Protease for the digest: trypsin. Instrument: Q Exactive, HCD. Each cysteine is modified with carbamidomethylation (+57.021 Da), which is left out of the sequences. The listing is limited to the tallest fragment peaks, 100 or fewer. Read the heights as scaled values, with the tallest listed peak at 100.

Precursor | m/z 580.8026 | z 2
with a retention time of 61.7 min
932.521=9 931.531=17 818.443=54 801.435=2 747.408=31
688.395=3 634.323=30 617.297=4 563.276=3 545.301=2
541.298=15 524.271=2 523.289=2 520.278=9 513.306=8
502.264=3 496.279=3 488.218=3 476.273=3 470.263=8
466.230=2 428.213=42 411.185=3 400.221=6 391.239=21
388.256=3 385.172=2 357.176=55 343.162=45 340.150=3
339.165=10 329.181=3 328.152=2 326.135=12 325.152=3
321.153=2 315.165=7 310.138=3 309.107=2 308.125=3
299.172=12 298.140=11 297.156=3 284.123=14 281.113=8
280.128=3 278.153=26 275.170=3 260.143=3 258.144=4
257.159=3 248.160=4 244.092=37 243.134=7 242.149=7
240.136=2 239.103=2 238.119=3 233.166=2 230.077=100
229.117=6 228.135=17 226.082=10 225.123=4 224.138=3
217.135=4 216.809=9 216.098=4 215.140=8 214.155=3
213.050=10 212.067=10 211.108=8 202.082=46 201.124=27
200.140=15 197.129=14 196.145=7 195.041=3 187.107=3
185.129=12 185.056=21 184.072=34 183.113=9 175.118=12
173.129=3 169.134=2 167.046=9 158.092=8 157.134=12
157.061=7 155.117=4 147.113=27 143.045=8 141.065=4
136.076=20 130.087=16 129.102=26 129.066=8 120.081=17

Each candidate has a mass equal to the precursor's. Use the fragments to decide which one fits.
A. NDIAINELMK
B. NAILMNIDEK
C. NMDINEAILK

The answer is A. Matched b and y fragment ions: 10 for A, 2 for B and 1 for C.

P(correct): 99%
Peak annotations: 147.113 (y1 +K), 278.153 (y2 +M), 391.239 (y3 +L), 520.278 (y4 +E), 634.323 (y5 +N), 747.408 (y6 +I), 818.443 (y7 +A), 931.531 (y8 +I), 230.077 (b2 +ND), 343.162 (b3 +I), 129.102 (y1-18), 130.087 (y1-17), 260.143 (y2-18), 502.264 (y4-18), 617.297 (y5-17), 212.067 (b2-18), 213.050 (b2-17), 325.152 (b3-18), 326.135 (b3-17), 202.082 (a2), 315.165 (a3), 157.134 (int. IA-28), 185.129 (int. IA), 200.140 (int. IN-28), 201.124 (int. DI-28), 215.140 (int. EL-28), 216.098 (int. NE-28), 225.123 (int. EL-18), 226.082 (int. NE-18), 228.135 (int. IN), 229.117 (int. DI), 243.134 (int. EL), 244.092 (int. NE), 299.172 (int. AIN), 339.165 (int. INE-18), 357.176 (int. INE), 428.213 (int. AINE), 470.263 (int. INEL), 488.218 (int. NELM)